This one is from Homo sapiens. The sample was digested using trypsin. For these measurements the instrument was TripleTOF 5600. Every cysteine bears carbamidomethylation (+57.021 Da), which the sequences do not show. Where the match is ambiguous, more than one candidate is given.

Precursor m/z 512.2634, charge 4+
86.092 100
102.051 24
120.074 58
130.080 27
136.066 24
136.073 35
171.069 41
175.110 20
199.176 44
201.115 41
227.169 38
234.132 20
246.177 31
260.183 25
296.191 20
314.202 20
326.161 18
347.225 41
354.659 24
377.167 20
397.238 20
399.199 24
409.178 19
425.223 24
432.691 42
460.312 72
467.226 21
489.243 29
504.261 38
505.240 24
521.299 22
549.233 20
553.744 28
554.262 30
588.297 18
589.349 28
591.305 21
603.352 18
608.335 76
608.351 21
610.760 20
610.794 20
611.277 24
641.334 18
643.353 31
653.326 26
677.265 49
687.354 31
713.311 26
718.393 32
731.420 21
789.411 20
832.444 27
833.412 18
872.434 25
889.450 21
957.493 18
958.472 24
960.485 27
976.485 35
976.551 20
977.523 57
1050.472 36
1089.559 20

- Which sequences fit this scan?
  LISLTDENALSGNEELTVK - 99%

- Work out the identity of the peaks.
  246.177 is y2 | 347.225 is y3 | 460.312 is y4 | 589.349 is y5 | 718.393 is y6 | 832.444 is y7 | 889.450 is y8 | 976.485 is y9 | 1089.559 is y10 | 227.169 is b2 | 314.202 is b3 | 643.353 is b6 | 957.493 is b9 | 872.434 is y8-NH3 | 958.472 is y9-H2O | 296.191 is b3-H2O | 199.176 is a2

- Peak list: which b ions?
  b2, b3, b6 and b9.